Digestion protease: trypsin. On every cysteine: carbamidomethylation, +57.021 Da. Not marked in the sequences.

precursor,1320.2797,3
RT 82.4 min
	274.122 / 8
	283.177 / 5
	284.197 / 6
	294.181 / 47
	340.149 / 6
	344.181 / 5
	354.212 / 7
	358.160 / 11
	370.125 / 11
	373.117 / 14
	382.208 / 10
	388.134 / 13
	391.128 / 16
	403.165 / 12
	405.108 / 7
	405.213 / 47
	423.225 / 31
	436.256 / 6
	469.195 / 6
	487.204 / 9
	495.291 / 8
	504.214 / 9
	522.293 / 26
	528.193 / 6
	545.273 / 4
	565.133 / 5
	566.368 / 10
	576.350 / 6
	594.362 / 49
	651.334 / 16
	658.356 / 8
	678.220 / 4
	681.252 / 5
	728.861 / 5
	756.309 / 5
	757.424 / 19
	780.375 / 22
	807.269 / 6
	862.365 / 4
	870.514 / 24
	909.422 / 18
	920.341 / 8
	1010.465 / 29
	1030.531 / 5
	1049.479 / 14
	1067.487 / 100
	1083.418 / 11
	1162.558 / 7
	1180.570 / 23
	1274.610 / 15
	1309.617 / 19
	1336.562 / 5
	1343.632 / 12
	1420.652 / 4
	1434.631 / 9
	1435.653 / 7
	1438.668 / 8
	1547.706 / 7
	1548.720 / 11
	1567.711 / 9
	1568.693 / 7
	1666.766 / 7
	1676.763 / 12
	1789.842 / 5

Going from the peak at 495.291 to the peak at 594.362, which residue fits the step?
Observed difference: 99.071. Matching residue: valine (V). Residue mass: 99.068.

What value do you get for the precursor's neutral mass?
From (m/z − 1.00728) × 3 we get 3957.817 Da.

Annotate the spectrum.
{"y2": 294.181, "y3": 423.225, "y4": 522.293, "y5": 651.334, "y6": 780.375, "y7": 909.422, "y8": 1010.465, "y9": 1067.487, "y10": 1180.570, "y11": 1309.617, "y12": 1438.668, "y13": 1567.711, "y14": 1666.766, "b3": 284.197, "b6": 495.291, "b7": 594.362, "b8": 757.424, "b9": 870.514, "b10": 1030.531, "b12": 1274.610, "b13": 1434.631, "b14": 1547.706, "b15": 1676.763, "b16": 1789.842, "y3-H2O": 405.213, "y9-H2O": 1049.479, "y10-H2O": 1162.558, "y12-H2O": 1420.652, "b7-H2O": 576.350, "a7": 566.368, "int IC": 274.122, "int VEE-H2O": 340.149, "int TEI": 344.181, "int VEE": 358.160, "int EEE-H2O": 370.125, "int CTE-H2O": 373.117, "int EEE": 388.134, "int CTE": 391.128, "int ECI": 403.165, "int CDE": 405.108, "int VEEE": 487.204, "int ELCT": 504.214, "int CDEC": 565.133, "b14 13C": 1548.720}

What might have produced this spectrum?
LVAGPGVYICDECIELCTEIVEEELGTEEEVEFK
Confidence: confident

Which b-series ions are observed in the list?
b3, b6, b7, b8, b9, b10, b12, b13, b14, b15 and b16.